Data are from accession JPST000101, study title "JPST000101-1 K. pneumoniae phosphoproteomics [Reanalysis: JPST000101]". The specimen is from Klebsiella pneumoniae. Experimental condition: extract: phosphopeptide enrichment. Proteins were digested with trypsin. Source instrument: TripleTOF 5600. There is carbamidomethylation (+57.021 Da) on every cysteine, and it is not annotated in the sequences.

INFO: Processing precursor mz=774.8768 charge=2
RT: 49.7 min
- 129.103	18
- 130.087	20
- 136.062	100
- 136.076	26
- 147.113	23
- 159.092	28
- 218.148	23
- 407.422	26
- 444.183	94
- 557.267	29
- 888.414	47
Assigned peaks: 129.103 [y1-H2O+] | 130.087 [y1-NH3+] | 136.076 [imm. Y] | 147.113 [y1+] | 159.092 [imm. W] | 218.148 [y2+] | 444.183 [b4+] | 557.267 [b5+] | 888.414 [b8+]
Possible identities:
  RDGDLPAYWADAAK (prob. 90%)
Formula: C69H101N19O22 | Mass error: +1.4 ppm | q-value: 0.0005 | Measured neutral mass: 1547.739 Da | Stretches of unproven order: R1-D4, P6-Y8, W9-A12